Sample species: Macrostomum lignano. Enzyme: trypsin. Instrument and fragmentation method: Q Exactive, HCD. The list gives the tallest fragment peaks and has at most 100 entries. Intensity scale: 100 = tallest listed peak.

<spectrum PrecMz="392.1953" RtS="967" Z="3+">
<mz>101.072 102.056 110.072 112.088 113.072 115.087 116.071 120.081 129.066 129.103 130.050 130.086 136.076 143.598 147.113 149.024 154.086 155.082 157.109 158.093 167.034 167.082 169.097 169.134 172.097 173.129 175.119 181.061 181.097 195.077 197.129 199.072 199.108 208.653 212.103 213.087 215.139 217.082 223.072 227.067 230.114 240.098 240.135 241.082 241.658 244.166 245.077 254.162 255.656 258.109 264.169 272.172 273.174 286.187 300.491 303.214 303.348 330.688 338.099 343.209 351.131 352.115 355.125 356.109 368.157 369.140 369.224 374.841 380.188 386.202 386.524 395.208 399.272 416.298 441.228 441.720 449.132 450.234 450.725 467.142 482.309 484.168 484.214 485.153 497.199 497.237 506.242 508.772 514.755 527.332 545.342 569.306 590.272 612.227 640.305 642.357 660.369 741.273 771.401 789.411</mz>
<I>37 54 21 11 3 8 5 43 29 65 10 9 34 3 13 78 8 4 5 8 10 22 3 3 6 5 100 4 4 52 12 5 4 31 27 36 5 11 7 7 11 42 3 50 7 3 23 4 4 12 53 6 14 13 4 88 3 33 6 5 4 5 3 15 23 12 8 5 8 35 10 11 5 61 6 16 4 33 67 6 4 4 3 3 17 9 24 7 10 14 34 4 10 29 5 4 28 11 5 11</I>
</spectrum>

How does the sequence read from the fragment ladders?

The 3+ precursor at m/z 392.1953 corresponds to a neutral mass of 1173.564 Da.

y series read C-terminus first; origin at water plus a proton (19.018):
y1 175.119: +156.101 = R
y2 303.214: +128.095 = K
y3 416.298: +113.084 = L/I
y4 545.342: +129.044 = E
y5 660.369: +115.027 = D
y6 789.411: +129.042 = E
Remainder from the last y ion to MH+: 385.16 = a gap, not read here

Sequence with mass gaps: (385.16 Da)EDELKR. L stands for leucine or isoleucine, which have the same mass.

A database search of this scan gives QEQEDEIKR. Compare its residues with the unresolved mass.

Gap 385.16 -> QEQ (385.160)
The whole peptide comes to 1173.563 Da, against 1173.564 measured.

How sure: very strong, 99%
Explained peaks:
- 101.072: a1
- 102.056: immonium E
- 112.088: immonium R-NH3
- 143.598: y2-NH3^2+
- 157.109: y1-H2O
- 158.093: y1-NH3
- 175.119: y1
- 208.653: y3^2+
- 217.082: ED-CO internal
- 227.067: ED-H2O internal
- 230.114: a2
- 240.098: b2-H2O
- 241.082: b2-NH3
- 245.077: ED internal
- 258.109: b2
- 264.169: y4-H2O^2+
- 273.174: y4^2+
- 286.187: y2-NH3
- 303.214: y2
- 330.688: y5^2+
- 368.157: b3-H2O
- 369.140: b3-NH3
- 386.202: y6-H2O^2+
- 386.524: p-NH3^3+
- 395.208: y6^2+
- 399.272: y3-NH3
- 416.298: y3
- 450.234: y7-H2O^2+
- 450.725: y7-NH3^2+
- 497.199: b4-H2O
- 514.755: y8-H2O^2+
- 527.332: y4-H2O
- 545.342: y4
- 612.227: b5-H2O
- 642.357: y5-H2O
- 660.369: y5
- 741.273: b6-H2O
- 771.401: y6-H2O
- 789.411: y6